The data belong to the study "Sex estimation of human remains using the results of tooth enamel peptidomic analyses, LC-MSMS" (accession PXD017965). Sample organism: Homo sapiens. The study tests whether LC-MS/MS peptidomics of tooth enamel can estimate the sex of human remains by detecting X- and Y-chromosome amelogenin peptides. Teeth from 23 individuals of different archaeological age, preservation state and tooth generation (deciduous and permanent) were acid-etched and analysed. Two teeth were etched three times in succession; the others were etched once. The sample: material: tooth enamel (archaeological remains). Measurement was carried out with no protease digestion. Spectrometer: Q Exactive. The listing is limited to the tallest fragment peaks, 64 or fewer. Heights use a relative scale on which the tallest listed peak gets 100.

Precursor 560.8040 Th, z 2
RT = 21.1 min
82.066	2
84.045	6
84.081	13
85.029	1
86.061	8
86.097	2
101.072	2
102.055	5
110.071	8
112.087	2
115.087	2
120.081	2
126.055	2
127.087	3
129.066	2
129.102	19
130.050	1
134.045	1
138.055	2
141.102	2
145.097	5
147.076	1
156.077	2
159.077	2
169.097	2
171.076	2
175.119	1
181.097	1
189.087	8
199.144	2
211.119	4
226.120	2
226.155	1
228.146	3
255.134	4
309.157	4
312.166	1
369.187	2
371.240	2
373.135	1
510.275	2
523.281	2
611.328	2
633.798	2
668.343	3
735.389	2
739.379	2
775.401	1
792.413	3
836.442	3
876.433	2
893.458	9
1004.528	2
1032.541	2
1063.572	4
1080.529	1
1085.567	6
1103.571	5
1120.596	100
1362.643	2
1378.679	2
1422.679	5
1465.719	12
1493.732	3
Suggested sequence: ARGPAGPQGPRG
Certainty: 0.90
Modifications: none
Molecular formula: C46H77N19O14
Error: +3.3 ppm
Share of listed intensity explained: 48%
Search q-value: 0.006
Protein match: Collagen alpha-1(I) chain (COL1A1, P02452)
Observed mass: 1119.593 Da
Residues whose order the peaks leave open: A1-R2, P7-Q8, P10-R11
Explained peaks:
82.066	2 = unknown
84.045	6 = Imm-Q-NH3
84.081	13 = unknown
85.029	1 = unknown
86.061	8 = unknown
86.097	2 = unknown
101.072	2 = Imm-Q
102.055	5 = unknown
110.071	8 = unknown
112.087	2 = Imm-R-NH3
115.087	2 = unknown
120.081	2 = unknown
126.055	2 = unknown
127.087	3 = unknown
129.066	2 = unknown
129.102	19 = unknown
130.050	1 = unknown
134.045	1 = unknown
138.055	2 = unknown
141.102	2 = unknown
145.097	5 = unknown
147.076	1 = unknown
156.077	2 = unknown
159.077	2 = unknown
169.097	2 = unknown
171.076	2 = unknown
175.119	1 = unknown
181.097	1 = unknown
189.087	8 = unknown
199.144	2 = unknown
211.119	4 = b2-NH3
226.120	2 = unknown
226.155	1 = unknown
228.146	3 = b2
255.134	4 = unknown
309.157	4 = unknown
312.166	1 = y3-NH3
369.187	2 = y4-NH3
371.240	2 = unknown
373.135	1 = unknown
510.275	2 = b6
523.281	2 = b11^2
611.328	2 = y6
633.798	2 = unknown
668.343	3 = y7
735.389	2 = b8
739.379	2 = y8
775.401	1 = unknown
792.413	3 = b9
836.442	3 = y9
876.433	2 = y10-NH3
893.458	9 = y10
1004.528	2 = unknown
1032.541	2 = y11-NH3
1063.572	4 = unknown
1080.529	1 = unknown
1085.567	6 = unknown
1103.571	5 = unknown
1120.596	100 = parent
1362.643	2 = unknown
1378.679	2 = unknown
1422.679	5 = unknown
1465.719	12 = unknown
1493.732	3 = unknown